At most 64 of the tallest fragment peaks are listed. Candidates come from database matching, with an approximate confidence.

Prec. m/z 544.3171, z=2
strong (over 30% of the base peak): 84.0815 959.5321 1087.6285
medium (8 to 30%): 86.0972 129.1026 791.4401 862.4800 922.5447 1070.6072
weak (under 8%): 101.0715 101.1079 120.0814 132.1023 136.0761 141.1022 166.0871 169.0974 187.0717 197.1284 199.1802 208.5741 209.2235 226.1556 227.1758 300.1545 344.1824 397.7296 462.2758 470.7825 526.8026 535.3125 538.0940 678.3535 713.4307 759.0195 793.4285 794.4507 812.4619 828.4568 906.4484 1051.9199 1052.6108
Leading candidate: KPALQRLDF (firm)
Formula: C50H82N14O13 | Calculated monoisotopic mass: 1086.6186 Da | Mass error: +1.0 ppm | Share of listed intensity explained: 75% | Protein match: Reticulophagy regulator 3 (RETREG3, Q86VR2) | Protein positions: 220-228 | Measured neutral mass: 1086.620 Da | Residues whose order the peaks leave open: Q5-D8
Matched peaks: immonium K-NH3 = 84.0815 | immonium L/I = 86.0972 | immonium Q = 101.0715 | a1 = 101.1079 | immonium F = 120.0814 | internal PA-CO = 141.1022 | y1 = 166.0871 | internal PA = 169.0974 | b4-NH3^2 = 197.1284 | b2 = 226.1556 | precursor-H2O^2 = 535.3125 | y5 = 678.3535 | y6 = 791.4401 | y7 = 862.4800 | b8 = 922.5447 | y8 = 959.5321 | precursor = 1087.6285

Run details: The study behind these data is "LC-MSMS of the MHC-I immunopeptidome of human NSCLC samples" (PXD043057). Origin (species): Homo sapiens. Recorded for this sample: material: lung tumor tissue; clinical group: non-small cell lung carcinoma; extract: MHC class I immunoprecipitation (W6/32), eluted peptides. No enzymatic digestion preceded the measurement of these peptides. Mass spectrometer used: orbitrap.